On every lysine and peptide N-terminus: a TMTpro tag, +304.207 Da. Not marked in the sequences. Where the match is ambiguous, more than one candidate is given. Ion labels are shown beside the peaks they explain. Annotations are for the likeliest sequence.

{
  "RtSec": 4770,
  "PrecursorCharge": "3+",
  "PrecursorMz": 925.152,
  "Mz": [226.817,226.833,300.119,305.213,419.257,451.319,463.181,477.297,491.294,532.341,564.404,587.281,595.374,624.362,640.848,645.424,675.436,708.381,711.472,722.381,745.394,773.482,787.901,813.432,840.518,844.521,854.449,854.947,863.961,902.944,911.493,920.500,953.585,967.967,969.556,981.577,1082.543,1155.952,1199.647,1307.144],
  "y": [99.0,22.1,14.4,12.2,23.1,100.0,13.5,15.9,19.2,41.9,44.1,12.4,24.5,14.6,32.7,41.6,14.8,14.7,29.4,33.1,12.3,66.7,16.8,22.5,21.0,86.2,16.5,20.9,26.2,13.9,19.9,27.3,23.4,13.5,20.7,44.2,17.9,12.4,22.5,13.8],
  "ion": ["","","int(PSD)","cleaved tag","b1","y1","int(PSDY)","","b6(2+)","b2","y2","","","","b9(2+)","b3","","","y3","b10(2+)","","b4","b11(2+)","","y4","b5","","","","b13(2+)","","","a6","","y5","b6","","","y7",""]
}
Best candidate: NLLQAHPSDYMTEEEFLK - firm
PTMs: only the fixed ones; Theoretical neutral mass: 2772.4290 Da; Cleavages seen: 14 of 17; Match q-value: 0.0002; Order not fixed by the main ion series: P7-D9, T12-E13

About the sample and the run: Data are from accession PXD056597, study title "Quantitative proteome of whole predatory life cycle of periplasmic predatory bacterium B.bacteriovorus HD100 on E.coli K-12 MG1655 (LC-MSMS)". Sample organism: Bdellovibrio bacteriovorus HD100. The sample: strain: HD100 and K-12 MG1655; material: cell pellet; genotype: wild type; medium: Ca/HEPES buffer. The digestion used trypsin. Instrument = Orbitrap Fusion Lumos.